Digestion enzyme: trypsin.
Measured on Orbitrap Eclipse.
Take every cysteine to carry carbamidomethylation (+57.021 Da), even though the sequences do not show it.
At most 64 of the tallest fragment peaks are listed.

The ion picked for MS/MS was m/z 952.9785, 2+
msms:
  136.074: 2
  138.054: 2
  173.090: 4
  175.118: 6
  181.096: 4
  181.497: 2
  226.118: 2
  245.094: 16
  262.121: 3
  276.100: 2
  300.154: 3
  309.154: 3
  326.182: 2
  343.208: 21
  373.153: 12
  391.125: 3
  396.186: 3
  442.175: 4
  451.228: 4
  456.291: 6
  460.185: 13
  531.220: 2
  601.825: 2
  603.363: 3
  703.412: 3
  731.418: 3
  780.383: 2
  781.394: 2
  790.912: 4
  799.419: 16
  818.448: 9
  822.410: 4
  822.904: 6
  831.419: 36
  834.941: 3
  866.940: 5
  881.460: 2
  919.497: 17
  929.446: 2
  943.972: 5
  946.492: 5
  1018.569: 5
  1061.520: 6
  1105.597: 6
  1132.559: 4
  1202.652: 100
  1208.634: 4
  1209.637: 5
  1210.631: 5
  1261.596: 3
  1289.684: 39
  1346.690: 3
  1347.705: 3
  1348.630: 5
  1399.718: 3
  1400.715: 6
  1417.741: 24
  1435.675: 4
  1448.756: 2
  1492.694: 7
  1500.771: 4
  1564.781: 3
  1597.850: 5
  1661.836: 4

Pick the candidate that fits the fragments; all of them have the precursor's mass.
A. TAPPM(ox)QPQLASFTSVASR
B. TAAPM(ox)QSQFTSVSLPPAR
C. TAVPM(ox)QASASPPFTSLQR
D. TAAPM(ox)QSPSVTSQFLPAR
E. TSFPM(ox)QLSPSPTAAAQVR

It is D, TAAPM(ox)QSPSVTSQFLPAR. Matched b and y ions per candidate: 3 for A, 11 for B, 3 for C, 18 for D and 1 for E.

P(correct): 0.99
Marked peaks: 173.090 [b2]; 175.118 [y1]; 226.118 [b3-H2O]; 245.094 [internal-PM(ox)]; 276.100 [internal-M(ox)Q]; 326.182 [y3-NH3]; 343.208 [y3]; 373.153 [internal-PM(ox)Q]; 456.291 [y4]; 460.185 [internal-PM(ox)QS]; 601.825 [y11^2+]; 603.363 [y5]; 731.418 [y6]; 799.419 [y15-CH4SO^2+]; 818.448 [y7]; 822.410 [y15-H2O^2+]; 822.904 [y15-NH3^2+]; 831.419 [y15^2+]; 834.941 [y16-CH4SO^2+]; 866.940 [y16^2+]; 919.497 [y8]; 943.972 [precursor-H2O^2+]; 1018.569 [y9]; 1105.597 [y10]; 1202.652 [y11]; 1289.684 [y12]; 1399.718 [y13-H2O]; 1400.715 [y13-NH3]; 1417.741 [y13]; 1500.771 [y14-CH4SO]; 1564.781 [y14]; 1661.836 [y15]